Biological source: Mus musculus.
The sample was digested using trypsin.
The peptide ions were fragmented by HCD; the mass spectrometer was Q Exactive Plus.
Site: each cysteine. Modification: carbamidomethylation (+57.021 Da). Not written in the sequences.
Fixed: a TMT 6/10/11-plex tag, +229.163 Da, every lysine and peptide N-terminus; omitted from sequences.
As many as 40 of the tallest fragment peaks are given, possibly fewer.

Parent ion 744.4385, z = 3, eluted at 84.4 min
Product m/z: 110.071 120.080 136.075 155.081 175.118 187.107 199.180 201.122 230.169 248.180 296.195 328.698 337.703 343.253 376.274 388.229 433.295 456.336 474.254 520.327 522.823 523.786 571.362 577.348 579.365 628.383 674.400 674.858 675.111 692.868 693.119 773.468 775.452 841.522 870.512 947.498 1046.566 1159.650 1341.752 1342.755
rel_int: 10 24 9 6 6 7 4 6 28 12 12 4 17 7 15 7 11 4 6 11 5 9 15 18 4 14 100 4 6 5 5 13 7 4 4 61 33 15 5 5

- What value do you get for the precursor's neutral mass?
  2230.294 Da, obtained as 3 × (m/z − 1.00728).

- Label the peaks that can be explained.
  376.274 -> y1 | 433.295 -> y2 | 520.327 -> y3 | 577.348 -> y4 | 674.400 -> y5 | 337.703 -> y5++ | 773.468 -> y6 | 343.253 -> b1 | 456.336 -> b2 | 571.362 -> b3 | 628.383 -> b4 | 775.452 -> b5 | 947.498 -> b7 | 1046.566 -> b8 | 1159.650 -> b9 | 328.698 -> y5-H2O++ | 1341.752 -> b11-H2O | 155.081 -> PG internal | 187.107 -> SV internal | 201.122 -> IS internal | 296.195 -> VVP internal | 120.080 -> imm(F) | 230.169 -> whole tag | 1342.755 -> b11-H2O iso1

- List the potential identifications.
  ILDGFGDVLISVVPGSGK (99%)

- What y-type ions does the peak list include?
  y1, y2, y3, y4, y5 and y6.

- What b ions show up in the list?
  b1, b2, b3, b4, b5, b7, b8 and b9.

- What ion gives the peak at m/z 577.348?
  m/z 577.348: y4, the last 4 residues (GSGK), charge 1+.